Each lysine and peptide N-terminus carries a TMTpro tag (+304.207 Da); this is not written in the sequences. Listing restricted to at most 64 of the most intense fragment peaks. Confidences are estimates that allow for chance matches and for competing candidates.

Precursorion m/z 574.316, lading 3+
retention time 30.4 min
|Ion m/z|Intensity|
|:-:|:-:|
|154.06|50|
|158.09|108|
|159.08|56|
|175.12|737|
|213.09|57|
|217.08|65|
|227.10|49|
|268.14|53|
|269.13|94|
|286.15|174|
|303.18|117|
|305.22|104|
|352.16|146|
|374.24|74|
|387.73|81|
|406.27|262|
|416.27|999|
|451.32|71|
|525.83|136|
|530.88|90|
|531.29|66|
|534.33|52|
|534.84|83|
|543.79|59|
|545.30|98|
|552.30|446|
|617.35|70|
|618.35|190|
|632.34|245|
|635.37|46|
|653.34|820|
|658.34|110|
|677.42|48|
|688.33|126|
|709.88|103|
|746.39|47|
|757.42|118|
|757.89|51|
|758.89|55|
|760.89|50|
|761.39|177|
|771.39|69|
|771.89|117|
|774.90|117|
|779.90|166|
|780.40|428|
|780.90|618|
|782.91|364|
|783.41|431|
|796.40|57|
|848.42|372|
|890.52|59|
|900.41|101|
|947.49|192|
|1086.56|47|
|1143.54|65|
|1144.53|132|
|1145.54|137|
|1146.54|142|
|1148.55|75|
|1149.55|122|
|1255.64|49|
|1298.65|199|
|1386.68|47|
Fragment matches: y1-NH3 158.09; y1 175.12; internal PD 213.09; internal SE 217.08; y2-NH3 286.15; y2 303.18; tag ion 305.22; b4^2 387.73; b1 406.27; y3 416.27; y4 531.29; y9-NH3^2 543.79; b7^2 545.30; y9^2 552.30; b3 618.35; y5 632.34; b9^2 653.34; y11^2 658.34; b10^2 709.88; b4-NH3 757.42; y6 761.39; y7 848.42; y8 947.49; y9-NH3 1086.56; y11-NH3 1298.65
Candidate: TPDRVSETDIQR
P(correct): 0.99
Mods: only the fixed ones | Elemental formula: C65[13C]7H122N20[15N]2O26 | Monoisotopic mass: 1719.9076 Da | Share of listed intensity explained: 56% | Backbone bonds with an ion: 10 of 11 | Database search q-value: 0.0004 | Protein: Neuroendocrine protein 7B2 (Scg5, P12961) | Protein positions: 31-42 | Species: Mus musculus | Neutral mass: 1719.926 Da | Residues the ladder does not order: P2-D3

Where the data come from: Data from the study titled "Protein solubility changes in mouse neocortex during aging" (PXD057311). Sampled organism(s): Mus musculus. Conditions of this sample: run type: fraction series; material: neocortex; fraction: basic pH fraction 30. Digestion protease: trypsin. The spectra come from Orbitrap Exploris 480, and fragmentation was by HCD.